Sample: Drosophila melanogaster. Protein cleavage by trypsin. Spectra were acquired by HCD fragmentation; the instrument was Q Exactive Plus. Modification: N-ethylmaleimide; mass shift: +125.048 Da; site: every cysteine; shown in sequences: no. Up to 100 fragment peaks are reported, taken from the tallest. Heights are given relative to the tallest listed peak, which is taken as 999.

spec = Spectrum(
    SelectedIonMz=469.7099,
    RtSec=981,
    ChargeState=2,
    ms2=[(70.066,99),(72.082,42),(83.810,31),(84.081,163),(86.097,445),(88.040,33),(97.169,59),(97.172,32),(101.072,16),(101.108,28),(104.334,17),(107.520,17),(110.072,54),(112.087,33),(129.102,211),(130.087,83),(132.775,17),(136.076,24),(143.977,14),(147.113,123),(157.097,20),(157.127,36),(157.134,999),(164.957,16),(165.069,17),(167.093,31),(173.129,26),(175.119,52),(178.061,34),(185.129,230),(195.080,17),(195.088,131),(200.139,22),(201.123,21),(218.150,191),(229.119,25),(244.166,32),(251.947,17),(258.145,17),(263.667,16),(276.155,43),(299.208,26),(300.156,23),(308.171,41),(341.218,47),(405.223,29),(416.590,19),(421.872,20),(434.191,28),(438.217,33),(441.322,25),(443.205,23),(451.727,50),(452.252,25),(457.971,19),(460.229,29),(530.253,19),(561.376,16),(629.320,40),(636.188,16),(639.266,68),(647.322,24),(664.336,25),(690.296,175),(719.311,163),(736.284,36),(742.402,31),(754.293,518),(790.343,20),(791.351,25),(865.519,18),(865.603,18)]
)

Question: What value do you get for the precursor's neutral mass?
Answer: 937.405 Da, from (m/z − 1.00728) × 2.

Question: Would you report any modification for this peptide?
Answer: Yes. Modification(s): oxidation on M5.

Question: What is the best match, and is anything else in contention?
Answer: AIDSM[+15.9949]EEK
Match probability: 0.99

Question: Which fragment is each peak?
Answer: K-NH3 immonium at 84.081, L/I immonium at 86.097, D immonium at 88.040, K immonium at 101.108, y(1)-H2O at 129.102, y(1)-NH3 at 130.087, y(1) at 147.113, a(2) at 157.134, b(2) at 185.129, internal ID-CO at 201.123, internal ID at 229.119, y(2)-H2O at 258.145, y(2) at 276.155, b(3) at 300.156, y(7)++ at 434.191, y(5) at 639.266, y(6)-CH4SO at 690.296, y(6)-H2O at 736.284, y(6) at 754.293